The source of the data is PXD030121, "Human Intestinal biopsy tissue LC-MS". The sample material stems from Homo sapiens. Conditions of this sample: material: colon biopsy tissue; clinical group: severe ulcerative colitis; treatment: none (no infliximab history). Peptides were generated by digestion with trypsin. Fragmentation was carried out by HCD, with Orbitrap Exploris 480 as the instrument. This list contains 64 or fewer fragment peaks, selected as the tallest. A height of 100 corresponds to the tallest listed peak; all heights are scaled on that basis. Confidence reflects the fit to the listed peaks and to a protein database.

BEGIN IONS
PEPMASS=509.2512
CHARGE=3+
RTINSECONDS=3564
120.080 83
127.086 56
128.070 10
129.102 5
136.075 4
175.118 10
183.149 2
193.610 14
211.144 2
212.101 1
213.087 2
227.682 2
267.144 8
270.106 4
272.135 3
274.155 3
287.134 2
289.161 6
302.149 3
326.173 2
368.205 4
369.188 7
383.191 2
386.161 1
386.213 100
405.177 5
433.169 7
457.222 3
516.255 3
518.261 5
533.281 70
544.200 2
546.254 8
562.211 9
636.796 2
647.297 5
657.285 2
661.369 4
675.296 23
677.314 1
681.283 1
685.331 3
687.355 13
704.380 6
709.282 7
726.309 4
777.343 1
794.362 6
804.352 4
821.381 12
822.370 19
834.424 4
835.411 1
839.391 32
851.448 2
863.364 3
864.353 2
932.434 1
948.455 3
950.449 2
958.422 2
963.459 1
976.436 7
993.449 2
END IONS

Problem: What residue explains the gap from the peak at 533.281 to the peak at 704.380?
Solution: The match is lysine (K) with carbamylation: gap 171.099, residue mass 171.101.

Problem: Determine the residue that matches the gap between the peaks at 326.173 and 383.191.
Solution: The two peaks differ by 57.018; this matches glycine (G), residue mass 57.021.

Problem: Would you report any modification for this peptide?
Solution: Yes; carbamylation on K8.

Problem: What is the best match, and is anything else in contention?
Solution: LPDGYEFK(+43.01)FPNR 0.90

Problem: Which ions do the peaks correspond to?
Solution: 175.118 = y1 | 289.161 = y2 | 386.213 = y3 | 193.610 = y3++ | 533.281 = y4 | 267.144 = y4++ | 704.380 = y5 | 851.448 = y6 | 211.144 = b2 | 326.173 = b3 | 383.191 = b4 | 546.254 = b5 | 675.296 = b6 | 822.370 = b7 | 272.135 = y2-NH3 | 368.205 = y3-H2O | 369.188 = y3-NH3 | 516.255 = y4-NH3 | 687.355 = y5-NH3 | 834.424 = y6-NH3 | 963.459 = y7-NH3 | 657.285 = b6-H2O | 804.352 = b7-H2O | 976.436 = b8-NH3 | 183.149 = a2 | 518.261 = a5 | 647.297 = a6 | 212.101 = int PN | 213.087 = int PD | 270.106 = int PDG | 433.169 = int PDGY | 562.211 = int PDGYE | 709.282 = int PDGYEF | 120.080 = immonium F | 136.075 = immonium Y

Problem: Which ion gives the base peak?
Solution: m/z 386.213: y3, the last 3 residues (PNR), charge 1+.

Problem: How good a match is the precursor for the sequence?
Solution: Compared with the calculated m/z (509.2527), the error amounts to -2.9 ppm.